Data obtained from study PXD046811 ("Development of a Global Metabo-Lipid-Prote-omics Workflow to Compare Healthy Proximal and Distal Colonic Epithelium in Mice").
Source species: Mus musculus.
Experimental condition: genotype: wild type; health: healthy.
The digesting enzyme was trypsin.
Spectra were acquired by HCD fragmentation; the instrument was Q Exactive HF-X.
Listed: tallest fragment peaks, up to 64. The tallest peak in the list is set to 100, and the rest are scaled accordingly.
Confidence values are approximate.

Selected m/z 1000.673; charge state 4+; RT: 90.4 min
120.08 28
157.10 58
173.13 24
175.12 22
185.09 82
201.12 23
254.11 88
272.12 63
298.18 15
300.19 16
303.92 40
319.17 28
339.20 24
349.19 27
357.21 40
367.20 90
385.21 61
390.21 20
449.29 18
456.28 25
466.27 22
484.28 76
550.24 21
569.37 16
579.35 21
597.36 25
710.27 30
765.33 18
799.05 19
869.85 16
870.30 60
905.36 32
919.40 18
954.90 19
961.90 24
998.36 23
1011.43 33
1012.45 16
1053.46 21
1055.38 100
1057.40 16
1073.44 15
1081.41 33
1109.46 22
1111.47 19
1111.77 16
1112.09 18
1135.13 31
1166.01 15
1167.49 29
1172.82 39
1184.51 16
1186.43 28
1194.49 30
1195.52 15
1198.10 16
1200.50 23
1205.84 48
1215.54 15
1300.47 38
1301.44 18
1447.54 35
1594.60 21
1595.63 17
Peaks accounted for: 120.08 = imm F, 157.10 = a(2), 173.13 = int(SI-CO), 175.12 = y(1), 185.09 = b(2), 201.12 = int(SI), 254.11 = b(3)-H2O, 272.12 = b(3), 298.18 = int(PSI), 300.19 = int(SIV), 319.17 = y(3), 357.21 = a(4), 367.20 = b(4)-H2O, 385.21 = b(4), 390.21 = y(4), 456.28 = a(5), 466.27 = b(5)-H2O, 484.28 = b(5), 550.24 = y(5), 569.37 = a(6), 579.35 = b(6)-H2O, 597.36 = b(6), 710.27 = y(6), 870.30 = y(7), 998.36 = y(8), 1055.38 = y(9), 1111.47 = b(20)++, 1135.13 = y(29)+++, 1172.82 = y(30)+++, 1186.43 = y(10), 1205.84 = y(31)+++, 1300.47 = y(11), 1447.54 = y(12), 1594.60 = y(13)
First choice: SPSIVLADADM[Oxidation]EHAVDQC[Carbamidomethyl]HEALFFNMGQC[Carbamidomethyl]C[Carbamidomethyl]C[Carbamidomethyl]AGSR (confidence 99%)
Chemical formula: C163H251N49O57S6
Calculated monoisotopic mass: 3998.6573 Da
Matched intensity: 68%
Bond coverage: 18 of 34
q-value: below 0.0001
Protein's organism: Mus musculus
Precursor neutral mass: 3998.663 Da